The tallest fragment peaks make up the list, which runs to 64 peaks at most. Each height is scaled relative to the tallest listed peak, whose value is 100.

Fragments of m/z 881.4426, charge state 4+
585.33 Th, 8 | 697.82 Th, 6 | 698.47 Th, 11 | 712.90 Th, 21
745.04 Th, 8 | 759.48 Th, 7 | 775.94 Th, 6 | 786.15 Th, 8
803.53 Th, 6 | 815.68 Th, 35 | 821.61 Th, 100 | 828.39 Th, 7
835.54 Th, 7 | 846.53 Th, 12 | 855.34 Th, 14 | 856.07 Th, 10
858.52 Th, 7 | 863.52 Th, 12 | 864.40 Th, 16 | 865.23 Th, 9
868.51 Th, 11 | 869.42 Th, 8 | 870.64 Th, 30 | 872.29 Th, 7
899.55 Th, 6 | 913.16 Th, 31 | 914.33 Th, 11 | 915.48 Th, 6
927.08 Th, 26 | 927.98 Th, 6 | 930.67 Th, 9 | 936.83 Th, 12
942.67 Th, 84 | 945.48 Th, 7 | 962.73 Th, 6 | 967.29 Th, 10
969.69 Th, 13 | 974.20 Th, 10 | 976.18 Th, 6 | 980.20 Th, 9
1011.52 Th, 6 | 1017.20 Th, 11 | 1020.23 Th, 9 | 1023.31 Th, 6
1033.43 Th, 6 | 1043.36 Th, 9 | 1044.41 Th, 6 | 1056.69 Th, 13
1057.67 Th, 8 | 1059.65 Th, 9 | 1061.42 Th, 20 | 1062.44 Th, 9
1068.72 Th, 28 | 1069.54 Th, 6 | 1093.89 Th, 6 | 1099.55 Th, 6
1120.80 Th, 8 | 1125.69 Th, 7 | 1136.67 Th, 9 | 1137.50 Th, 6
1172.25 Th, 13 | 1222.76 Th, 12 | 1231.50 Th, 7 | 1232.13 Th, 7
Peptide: INEVELDTFPDNPTIDPVTGDVLLGC[Carbamidomethyl]HPIGFK, firm, 99%
Mods: carbamidomethylation on C26; Molecular formula: C158H244N38O51S; Error: +0.7 ppm; Share of listed intensity explained: 49%; Cleavages seen: 11 of 31; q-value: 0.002; Neutral mass: 3521.741 Da; Residues the ladder does not order: I1-E5, D7-T8, P10-D11, P17-G25, C26-K32
Assignments:
b5 585.33
y6 or b6 698.47
y20 3+ 712.90
y23 3+ 821.61
y16 2+ 855.34
y7 858.52
y24 3+ 870.64
y17 2+ 913.16
y26 3+ 942.67
y18 2+ 969.69
y19 2+ 1020.23
y20-H2O 2+ 1059.65
b9 1061.42
b9 13C 1062.44
y20 2+ 1068.72
y21 2+ 1125.69
y11-H2O or y23-H2O 2+ 1222.76

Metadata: Organism(s): Magallana gigas. Experimental condition: material: gill mitochondria; extract: phosphoprotein-enriched mitochondrial proteins. Proteins were subjected to digestion with trypsin. Fragment tolerance: 0.5 m/z.